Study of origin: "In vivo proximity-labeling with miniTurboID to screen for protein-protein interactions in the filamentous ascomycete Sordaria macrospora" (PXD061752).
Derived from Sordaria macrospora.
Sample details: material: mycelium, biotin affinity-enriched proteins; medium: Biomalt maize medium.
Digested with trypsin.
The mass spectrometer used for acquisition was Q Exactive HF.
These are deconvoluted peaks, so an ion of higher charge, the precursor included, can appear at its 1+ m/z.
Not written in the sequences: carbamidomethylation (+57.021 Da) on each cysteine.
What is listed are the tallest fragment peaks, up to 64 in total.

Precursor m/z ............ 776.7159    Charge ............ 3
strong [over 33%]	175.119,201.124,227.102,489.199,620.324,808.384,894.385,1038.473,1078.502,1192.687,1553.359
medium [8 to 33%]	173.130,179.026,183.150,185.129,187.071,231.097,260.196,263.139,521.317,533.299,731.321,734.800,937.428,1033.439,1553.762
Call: PEFDLEYIALVTEGMSGSELK [very high]
Modified residues: none | Calculated monoisotopic mass: 2327.1243 Da | Mass error: +0.7 ppm | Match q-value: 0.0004 | Protein match: AAA+ ATPase domain-containing protein (SMACR_01825, A0A8S9A5U2) | Position in protein: 311-331 | Order not fixed by the main ion series: P1-E2, F3-D4, L5-E6, I8-A9, L10-V11, G14-M15, S16-E19, L20-K21
What each peak is: y2+ at 260.20; y6+ at 620.32; y8+ at 808.38; y9+ at 937.43; y10+ at 1038.47; b2+ at 227.10; b4+ at 489.20; b6+ at 731.32; b7+ at 894.39; b9+ at 1078.50; int. IA at 185.13; int. EG at 187.07; int. VT at 201.12; int. TE at 231.10